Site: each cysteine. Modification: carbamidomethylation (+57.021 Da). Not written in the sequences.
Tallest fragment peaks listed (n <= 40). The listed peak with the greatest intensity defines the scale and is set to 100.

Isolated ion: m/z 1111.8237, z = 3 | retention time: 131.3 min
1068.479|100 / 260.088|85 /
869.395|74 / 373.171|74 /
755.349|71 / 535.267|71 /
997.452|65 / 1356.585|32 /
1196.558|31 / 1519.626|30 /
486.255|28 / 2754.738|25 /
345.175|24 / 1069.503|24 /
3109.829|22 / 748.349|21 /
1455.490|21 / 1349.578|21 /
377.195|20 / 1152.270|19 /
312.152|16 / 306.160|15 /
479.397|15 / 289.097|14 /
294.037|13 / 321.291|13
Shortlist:
1) SGDLIFDPVTAFDSGEYYCQAQNGYGTAMR	probable, 90%
Mods: only the fixed ones | Molecular formula: C145H209N37O50S2 | Share of listed intensity explained: 80% | Cleavages seen: 14 of 29 | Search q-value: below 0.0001 | Species: Mus musculus | Precursor neutral mass: 3332.449 Da | Residues the ladder does not order: S1-D3, F6-D7, P8-Y17, G24-Y25, G26-T27, M29-R30
Annotation:
b3 260.09
int(CQ) 289.10
y2 306.16
a4 345.18
b4 373.17
y3 377.20
b5 486.26
y5 535.27
b7 748.35
y7 755.35
y8 869.40
y9 997.45
y10 1068.48
y11 1196.56
y12 1356.59
y13 1519.63

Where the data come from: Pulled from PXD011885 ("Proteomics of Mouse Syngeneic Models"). The biological source of the sample is Mus musculus. Protein cleavage by trypsin. Instrument = Q Exactive; fragmentation = HCD.